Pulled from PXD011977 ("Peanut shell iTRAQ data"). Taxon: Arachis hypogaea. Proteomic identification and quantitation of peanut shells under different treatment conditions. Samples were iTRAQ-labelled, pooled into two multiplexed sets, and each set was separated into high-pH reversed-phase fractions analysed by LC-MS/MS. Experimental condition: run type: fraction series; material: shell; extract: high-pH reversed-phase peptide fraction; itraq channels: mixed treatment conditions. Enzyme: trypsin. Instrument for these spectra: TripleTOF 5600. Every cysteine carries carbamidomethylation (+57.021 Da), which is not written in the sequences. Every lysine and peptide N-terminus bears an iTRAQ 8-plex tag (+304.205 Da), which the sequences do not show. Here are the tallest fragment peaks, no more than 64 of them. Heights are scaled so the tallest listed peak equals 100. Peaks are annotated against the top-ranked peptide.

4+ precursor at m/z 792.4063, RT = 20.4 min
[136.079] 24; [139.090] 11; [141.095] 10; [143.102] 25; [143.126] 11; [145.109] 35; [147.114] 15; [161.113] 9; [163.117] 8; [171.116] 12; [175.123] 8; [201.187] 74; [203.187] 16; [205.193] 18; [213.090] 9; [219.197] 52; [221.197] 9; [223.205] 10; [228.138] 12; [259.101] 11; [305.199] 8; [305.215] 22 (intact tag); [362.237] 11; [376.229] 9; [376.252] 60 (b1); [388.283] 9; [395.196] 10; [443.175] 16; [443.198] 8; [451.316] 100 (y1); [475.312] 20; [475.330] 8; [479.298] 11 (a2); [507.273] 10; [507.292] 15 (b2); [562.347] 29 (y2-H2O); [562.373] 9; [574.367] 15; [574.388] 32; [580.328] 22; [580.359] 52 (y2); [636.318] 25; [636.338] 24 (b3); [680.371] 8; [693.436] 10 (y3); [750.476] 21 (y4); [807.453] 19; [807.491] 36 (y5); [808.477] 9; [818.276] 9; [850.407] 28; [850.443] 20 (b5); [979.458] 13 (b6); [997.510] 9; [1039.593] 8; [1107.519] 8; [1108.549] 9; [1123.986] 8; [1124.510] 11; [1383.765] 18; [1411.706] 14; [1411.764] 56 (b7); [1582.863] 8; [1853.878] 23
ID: AMEVDEKPTEDYNDIGGLEK via the M+1 peak (50%); else AMEVDEKPTEDYN[Deamidated]DIGGLEK (35%); else something unlisted (15%)
Neutral mass: 3165.596 Da (M+1 peak)